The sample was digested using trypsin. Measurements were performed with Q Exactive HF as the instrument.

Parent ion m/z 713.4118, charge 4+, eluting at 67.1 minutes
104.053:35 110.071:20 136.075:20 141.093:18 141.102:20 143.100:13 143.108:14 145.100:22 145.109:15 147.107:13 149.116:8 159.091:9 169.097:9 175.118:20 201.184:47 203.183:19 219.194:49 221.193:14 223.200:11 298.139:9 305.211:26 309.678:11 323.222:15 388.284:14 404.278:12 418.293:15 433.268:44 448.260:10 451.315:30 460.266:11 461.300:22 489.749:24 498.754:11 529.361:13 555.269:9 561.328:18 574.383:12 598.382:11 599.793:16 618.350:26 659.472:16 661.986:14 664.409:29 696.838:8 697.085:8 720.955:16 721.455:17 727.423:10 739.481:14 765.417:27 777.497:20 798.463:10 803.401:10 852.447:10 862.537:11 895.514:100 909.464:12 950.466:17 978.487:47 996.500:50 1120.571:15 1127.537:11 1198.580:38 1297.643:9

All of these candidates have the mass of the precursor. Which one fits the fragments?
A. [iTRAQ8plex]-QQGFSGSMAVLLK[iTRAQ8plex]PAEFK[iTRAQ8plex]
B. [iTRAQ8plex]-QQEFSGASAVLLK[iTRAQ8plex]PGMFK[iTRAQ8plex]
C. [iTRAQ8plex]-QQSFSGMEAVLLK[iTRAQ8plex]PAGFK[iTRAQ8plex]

Result: A, [iTRAQ8plex]-QQGFSGSMAVLLK[iTRAQ8plex]PAEFK[iTRAQ8plex]. The b and y ions that match come to 20 for A, 4 for B and 4 for C.

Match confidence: high, 99%
Marked peaks:
451.315,y1
598.382,y2
727.423,y3
798.463,y4
895.514,y5
448.260,y5 2+
664.409,y6 2+
720.955,y7 2+
777.497,y8 2+
862.537,y10 2+
433.268,b1
561.328,b2
618.350,b3
765.417,b4
852.447,b5
909.464,b6
996.500,b7
1127.537,b8
1198.580,b9
1297.643,b10
978.487,b7-H2O
141.102,internal PA-CO
169.097,internal PA
298.139,internal PAE
659.472,internal LLK[iTRAQ8plex]
104.053,M immonium
305.211,intact tag
721.455,y7 2+ isotope